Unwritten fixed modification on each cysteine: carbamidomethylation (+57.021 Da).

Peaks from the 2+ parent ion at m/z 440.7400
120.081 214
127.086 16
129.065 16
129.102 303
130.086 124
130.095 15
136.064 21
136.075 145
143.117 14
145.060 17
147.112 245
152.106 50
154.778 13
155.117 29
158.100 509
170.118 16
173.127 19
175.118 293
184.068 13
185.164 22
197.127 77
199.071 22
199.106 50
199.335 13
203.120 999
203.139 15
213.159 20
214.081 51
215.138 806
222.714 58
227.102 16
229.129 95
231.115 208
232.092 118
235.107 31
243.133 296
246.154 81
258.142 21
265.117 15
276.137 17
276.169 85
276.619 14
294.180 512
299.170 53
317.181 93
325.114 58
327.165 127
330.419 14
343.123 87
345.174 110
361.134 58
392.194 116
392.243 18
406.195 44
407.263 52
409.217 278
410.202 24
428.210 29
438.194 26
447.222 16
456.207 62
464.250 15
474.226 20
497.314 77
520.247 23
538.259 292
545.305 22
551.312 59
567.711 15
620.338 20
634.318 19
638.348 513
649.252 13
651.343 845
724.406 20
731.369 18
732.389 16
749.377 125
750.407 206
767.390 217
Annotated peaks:
- 147.112: y1 +K
- 294.180: y2 +F
- 407.263: y3 +I
- 551.312: y5 +GS
- 638.348: y6 +S
- 767.390: y7 +E
- 243.133: b2 +LE
- 129.102: y1-H2O
- 130.086: y1-NH3
- 276.169: y2-H2O
- 620.338: y6-H2O
- 749.377: y7-H2O
- 456.207: b5-H2O
- 215.138: a2
- 214.081: int(SGS-H2O)
- 232.092: int(SGS)
- 258.142: int(GSI)
- 345.174: int(SGSI)
- 361.134: int(ESGS)
- 120.081: imm. F
Best candidate: LESGSIFK
Conf.: 99%
PTMs: none
Monoisotopic mass: 879.4702 Da
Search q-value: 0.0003
Protein's organism: Mus musculus
Apparently also in the isolation window: MVLEYAR, 2+, precursor 441.23. Ions: y1 175.118, b2 231.115, y2 246.154, y3 409.217, y4 538.259, y5 651.343, y6 750.407

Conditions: Sampled organism(s): Mus musculus. Sample details: material: male germ cells; fraction: fraction 2. For digestion, trypsin was used. MS/MS on Q Exactive HF, fragmentation by HCD.